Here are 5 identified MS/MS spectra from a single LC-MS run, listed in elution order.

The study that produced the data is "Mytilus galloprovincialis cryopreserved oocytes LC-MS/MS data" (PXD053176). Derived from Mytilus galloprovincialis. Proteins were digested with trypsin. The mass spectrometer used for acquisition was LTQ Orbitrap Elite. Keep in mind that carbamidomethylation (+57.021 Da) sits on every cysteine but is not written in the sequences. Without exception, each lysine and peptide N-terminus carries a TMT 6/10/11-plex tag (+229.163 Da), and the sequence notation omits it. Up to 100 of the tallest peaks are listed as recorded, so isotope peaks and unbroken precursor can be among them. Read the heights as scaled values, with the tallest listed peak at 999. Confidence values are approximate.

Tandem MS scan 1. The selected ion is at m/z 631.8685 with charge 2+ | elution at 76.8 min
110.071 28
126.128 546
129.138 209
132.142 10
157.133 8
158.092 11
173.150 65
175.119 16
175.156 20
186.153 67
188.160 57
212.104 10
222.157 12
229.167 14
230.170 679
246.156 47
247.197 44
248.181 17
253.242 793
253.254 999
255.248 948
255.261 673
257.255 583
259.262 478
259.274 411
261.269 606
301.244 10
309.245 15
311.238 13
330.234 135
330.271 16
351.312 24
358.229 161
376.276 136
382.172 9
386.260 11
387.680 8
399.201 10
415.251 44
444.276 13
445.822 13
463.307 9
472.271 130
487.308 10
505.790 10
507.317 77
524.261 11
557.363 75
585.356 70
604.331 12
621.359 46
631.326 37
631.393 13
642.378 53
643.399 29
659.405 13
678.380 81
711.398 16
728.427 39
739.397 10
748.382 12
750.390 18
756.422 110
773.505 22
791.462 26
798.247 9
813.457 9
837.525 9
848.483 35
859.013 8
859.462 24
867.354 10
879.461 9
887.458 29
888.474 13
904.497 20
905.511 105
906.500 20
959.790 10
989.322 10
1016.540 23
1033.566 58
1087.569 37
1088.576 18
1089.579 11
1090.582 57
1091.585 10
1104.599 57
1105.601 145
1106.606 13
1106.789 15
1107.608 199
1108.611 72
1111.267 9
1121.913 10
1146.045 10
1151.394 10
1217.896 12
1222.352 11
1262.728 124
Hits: {"QGGLGNMK": "90%"}
Calculated monoisotopic mass: 1261.7218 Da
Mass error: +0.5 ppm
Bonds covered: 7 of 7
Neutral mass: 1261.722 Da
Fragment ions: 126.128 reporter; 129.138 reporter; 230.170 tag ion; 330.234 a1; 358.229 b1; 376.276 y1; 415.251 b2; 444.276 a3; 472.271 b3; 507.317 y2; 557.363 a4; 585.356 b4; 604.331 y3-NH3; 621.359 y3; 642.378 b5; 678.380 y4; 728.427 a6; 739.397 b6-NH3; 756.422 b6; 791.462 y5; 848.483 y6; 859.462 a7; 887.458 b7; 888.474 y7-NH3; 905.511 y7; 1262.728 p

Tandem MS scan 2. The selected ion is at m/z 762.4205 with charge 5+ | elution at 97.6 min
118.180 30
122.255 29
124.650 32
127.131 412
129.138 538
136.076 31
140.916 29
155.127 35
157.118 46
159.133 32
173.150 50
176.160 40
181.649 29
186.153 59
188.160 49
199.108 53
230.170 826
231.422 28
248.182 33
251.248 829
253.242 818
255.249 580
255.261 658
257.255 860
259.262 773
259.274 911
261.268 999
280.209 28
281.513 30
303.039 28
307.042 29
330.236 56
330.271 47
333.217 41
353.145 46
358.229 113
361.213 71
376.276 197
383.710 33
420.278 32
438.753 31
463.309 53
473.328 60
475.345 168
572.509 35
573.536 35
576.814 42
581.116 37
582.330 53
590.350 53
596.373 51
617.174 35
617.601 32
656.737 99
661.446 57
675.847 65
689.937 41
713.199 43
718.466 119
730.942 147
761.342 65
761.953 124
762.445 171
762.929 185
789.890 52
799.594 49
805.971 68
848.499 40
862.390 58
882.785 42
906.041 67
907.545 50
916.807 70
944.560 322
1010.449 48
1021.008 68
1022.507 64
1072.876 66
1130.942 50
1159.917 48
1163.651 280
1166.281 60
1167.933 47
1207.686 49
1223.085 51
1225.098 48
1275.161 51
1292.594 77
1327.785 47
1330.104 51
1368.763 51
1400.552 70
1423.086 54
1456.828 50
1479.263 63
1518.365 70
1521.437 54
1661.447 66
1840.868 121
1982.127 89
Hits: {"QCENTMKNNFDKPNTVRVPEGSVVK": "90%"}
Calculated monoisotopic mass: 3807.0583 Da
Mass error: +2.1 ppm
Bonds covered: 11 of 24
Neutral mass: 3807.066 Da
Fragment ions: 127.131 reporter; 129.138 reporter; 230.170 tag ion; 330.236 a1; 358.229 b1; 376.276 y1; 475.345 y2; 656.737 y14 3+; 661.446 y4; 675.847 b7 2+; 718.466 y5; 789.890 b9 2+; 805.971 y13 2+; 862.390 b5; 944.560 y7; 1840.868 b11

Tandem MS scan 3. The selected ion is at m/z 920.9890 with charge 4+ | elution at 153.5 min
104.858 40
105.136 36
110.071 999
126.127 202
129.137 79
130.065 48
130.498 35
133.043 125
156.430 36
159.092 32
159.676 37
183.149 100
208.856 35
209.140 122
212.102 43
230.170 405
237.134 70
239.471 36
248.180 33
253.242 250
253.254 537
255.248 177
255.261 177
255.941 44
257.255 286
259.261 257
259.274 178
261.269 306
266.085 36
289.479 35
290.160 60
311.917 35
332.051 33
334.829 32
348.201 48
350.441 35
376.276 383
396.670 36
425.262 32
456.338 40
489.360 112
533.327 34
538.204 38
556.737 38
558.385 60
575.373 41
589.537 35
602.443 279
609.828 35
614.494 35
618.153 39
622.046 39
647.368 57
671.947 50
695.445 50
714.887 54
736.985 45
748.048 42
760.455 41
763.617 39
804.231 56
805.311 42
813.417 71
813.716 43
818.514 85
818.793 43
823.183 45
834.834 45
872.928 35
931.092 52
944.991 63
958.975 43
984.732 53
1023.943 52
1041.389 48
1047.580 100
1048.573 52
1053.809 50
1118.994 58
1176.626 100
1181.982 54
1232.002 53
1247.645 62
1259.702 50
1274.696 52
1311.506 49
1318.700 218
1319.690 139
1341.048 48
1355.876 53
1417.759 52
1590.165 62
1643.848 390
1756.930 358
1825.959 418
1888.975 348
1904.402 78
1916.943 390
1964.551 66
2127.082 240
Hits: {"FGVGGINRPNWESICPIHVAAEGGDTDLLK": "99%"}
Calculated monoisotopic mass: 3679.9186 Da
Mass error: +2.2 ppm
Bonds covered: 16 of 29
Neutral mass: 3679.927 Da
Fragment ions: 110.071 immonium H; 126.127 reporter; 129.137 reporter; 133.043 immonium C(cam); 159.092 immonium W; 230.170 tag ion; 348.201 internal PIH; 376.276 y1; 489.360 y2; 533.327 b3; 602.443 y3; 647.368 b5; 760.455 b6; 813.417 b13-H2O 2+; 818.514 y5; 958.975 b15 2+; 1047.580 y8; 1176.626 y9; 1247.645 y10; 1318.700 y11; 1417.759 y12; 1643.848 b13; 1756.930 b14; 1916.943 b15; 2127.082 b17

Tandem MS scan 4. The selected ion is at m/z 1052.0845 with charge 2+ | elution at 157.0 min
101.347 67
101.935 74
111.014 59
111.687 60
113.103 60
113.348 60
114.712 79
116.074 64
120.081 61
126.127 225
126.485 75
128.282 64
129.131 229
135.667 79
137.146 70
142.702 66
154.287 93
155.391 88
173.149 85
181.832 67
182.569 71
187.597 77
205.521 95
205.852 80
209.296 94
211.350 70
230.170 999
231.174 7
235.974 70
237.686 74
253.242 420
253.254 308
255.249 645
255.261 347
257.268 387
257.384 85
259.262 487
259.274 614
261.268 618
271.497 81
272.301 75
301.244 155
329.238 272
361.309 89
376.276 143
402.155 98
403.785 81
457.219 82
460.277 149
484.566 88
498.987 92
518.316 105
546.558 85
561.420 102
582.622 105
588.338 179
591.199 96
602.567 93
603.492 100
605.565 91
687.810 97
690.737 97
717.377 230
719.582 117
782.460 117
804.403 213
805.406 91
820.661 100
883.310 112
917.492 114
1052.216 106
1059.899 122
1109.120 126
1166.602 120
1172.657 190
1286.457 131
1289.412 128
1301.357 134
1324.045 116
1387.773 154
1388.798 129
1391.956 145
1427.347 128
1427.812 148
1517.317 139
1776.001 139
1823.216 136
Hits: {"VMQESIQLAYTYAK": "90%"}
Calculated monoisotopic mass: 2102.1488 Da
Mass error: +2.7 ppm
Bonds covered: 7 of 13
Neutral mass: 2102.154 Da
Fragment ions: 126.127 reporter; 129.131 reporter; 230.170 tag ion; 231.174 tag ion isotope; 301.244 a1; 329.238 b1; 376.276 y1; 460.277 b2; 588.338 b3; 717.377 b4; 804.403 b5; 805.406 b5 isotope; 917.492 b6

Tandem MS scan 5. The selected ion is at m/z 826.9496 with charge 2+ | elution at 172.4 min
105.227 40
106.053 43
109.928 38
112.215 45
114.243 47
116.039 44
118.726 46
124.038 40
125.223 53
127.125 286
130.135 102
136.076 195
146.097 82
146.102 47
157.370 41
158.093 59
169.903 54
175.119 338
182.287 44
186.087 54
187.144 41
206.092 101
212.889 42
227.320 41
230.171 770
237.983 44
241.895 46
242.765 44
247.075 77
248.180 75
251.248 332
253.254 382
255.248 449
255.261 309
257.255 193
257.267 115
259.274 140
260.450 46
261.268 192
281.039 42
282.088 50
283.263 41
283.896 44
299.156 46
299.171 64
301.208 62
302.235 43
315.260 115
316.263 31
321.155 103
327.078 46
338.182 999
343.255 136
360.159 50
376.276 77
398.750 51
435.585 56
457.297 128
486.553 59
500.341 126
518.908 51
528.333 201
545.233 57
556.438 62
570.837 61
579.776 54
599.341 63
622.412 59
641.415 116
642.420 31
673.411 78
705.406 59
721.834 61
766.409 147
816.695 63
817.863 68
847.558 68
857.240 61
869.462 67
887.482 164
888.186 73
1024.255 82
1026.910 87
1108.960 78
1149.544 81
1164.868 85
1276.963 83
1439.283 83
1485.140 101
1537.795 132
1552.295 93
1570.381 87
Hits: {"INAIMDTLVDYR": "99%"}
Calculated monoisotopic mass: 1651.8806 Da
Mass error: +2.4 ppm
Bonds covered: 7 of 11
Neutral mass: 1651.885 Da
Fragment ions: 127.125 reporter; 130.135 reporter; 136.076 immonium Y; 158.093 y1-NH3; 175.119 y1; 230.171 tag ion; 299.171 internal NAI; 315.260 a1; 316.263 a1 isotope; 321.155 y2-NH3; 338.182 y2; 343.255 b1; 360.159 internal IMD; 457.297 b2; 500.341 a3; 528.333 b3; 641.415 b4; 642.420 b4 isotope; 766.409 y6; 887.482 b6